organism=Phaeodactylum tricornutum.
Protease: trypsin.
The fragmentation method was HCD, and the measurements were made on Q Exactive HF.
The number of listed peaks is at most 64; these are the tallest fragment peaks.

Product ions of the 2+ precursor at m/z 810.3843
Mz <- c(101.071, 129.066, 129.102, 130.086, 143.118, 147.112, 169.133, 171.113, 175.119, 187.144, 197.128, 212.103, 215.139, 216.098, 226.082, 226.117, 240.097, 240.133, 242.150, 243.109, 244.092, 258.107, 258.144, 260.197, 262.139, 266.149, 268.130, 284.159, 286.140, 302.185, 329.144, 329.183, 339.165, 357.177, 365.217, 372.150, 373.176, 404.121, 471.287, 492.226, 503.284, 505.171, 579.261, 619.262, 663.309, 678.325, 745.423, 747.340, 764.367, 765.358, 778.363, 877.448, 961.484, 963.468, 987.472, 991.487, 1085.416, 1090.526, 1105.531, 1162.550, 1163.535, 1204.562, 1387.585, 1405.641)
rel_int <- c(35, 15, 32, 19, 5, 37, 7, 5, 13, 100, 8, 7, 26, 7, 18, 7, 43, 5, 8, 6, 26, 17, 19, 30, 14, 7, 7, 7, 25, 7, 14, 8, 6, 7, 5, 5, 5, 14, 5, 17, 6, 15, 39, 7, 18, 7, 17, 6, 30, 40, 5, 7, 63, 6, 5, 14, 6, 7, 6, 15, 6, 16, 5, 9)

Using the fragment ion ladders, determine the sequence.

A precursor at m/z 810.3843 with charge 2+ means a neutral mass of 1618.754 Da.

y ladder from the C-terminus, baseline water + proton = 19.018:
y1 147.112: +128.094 = K
y2 260.197: +113.085 = L/I
y4 503.284: +243.087 = a gap that may be D + Q, or E + N, or G + W (this step gives no order)
y5 663.309: +160.025 = C(+57.02)
y6 764.367: +101.058 = T
y7 877.448: +113.081 = L/I
y8 991.487: +114.039 = N
y9 1105.531: +114.044 = N
y10 1162.550: +57.019 = G
y12 1405.641: +243.091 = a gap that may be D + Q, or E + N, or G + W (this step gives no order)
Remaining mass between the last y ion and MH+: 214.12 = a gap that may be L/I + T (this step gives no order)

For the b series, read from the N-terminus and start from a proton (1.007):
b2 215.139: +214.132 = a gap that may be L/I + T (this step gives no order)
b3 329.183: +114.044 = N

b 329.183 plus y 1162.550 differs from the neutral mass plus two protons by 129.04 = E

The steps fix <gap 214.132>NEGNNLTC[Carbamidomethyl]<gap 243.087>LK, where a mass stands for residues that they leave open. Read L as L or I.

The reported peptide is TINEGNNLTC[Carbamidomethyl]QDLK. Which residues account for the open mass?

214.132: TI, 214.132 by calculation
243.087: QD, 243.086 by calculation
Total: 1618.762 Da calculated, 1618.754 Da from the precursor.

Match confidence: 99%
Peak labels:
y1 +K 147.112
y2 +L 260.197
y4 +QD 503.284
y5 +C[Carbamidomethyl] 663.309
y6 +T 764.367
y7 +L 877.448
y8 +N 991.487
y9 +N 1105.531
y10 +G 1162.550
y12 +NE 1405.641
b2 +TI 215.139
b3 +N 329.183
y1-H2O 129.102
y1-NH3 130.086
y6-NH3 747.340
b2-H2O 197.128
a2 187.144
internal-INE-H2O 339.165
internal-INE 357.177
internal-C[Carbamidomethyl]QD 404.121
internal-TC[Carbamidomethyl]QD 505.171
imm. Q 101.071